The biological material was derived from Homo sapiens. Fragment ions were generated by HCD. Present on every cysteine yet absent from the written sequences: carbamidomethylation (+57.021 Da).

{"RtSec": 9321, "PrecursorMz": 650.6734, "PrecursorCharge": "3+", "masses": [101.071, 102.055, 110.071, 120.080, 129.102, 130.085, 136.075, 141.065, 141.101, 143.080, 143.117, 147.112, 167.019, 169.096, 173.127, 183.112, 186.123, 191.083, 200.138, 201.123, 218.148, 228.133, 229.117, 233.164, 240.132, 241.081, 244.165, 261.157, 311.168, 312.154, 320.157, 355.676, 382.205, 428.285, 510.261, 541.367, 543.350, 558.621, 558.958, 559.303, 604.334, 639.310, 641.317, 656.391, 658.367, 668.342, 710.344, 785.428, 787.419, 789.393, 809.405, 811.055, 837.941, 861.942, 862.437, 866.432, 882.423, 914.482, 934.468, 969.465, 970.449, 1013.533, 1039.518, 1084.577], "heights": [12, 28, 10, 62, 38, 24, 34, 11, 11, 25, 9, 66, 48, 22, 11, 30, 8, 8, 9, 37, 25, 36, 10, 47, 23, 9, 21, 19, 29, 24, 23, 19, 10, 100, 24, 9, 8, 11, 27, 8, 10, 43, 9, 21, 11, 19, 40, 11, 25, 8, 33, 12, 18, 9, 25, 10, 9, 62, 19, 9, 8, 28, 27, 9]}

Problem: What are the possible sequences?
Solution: GAVPAAAAQEAVEEDIPIAK
How sure: firm, 99%

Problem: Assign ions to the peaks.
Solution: y1 (147.11); y2 (218.15); y4 (428.29); y5 (541.37); y6 (656.39); y7 (785.43); y8 (914.48); y9 (1013.53); y10 (1084.58); y17++ (861.94); b3 (228.13); b10 (866.43); y1-H2O (129.10); y1-NH3 (130.09); y2-NH3 (201.12); a2 (101.07); a3 (200.14); PAA internal (240.13); PAAA internal (311.17); PAAAA internal (382.21); PAAAAQ internal (510.26); imm E (102.06)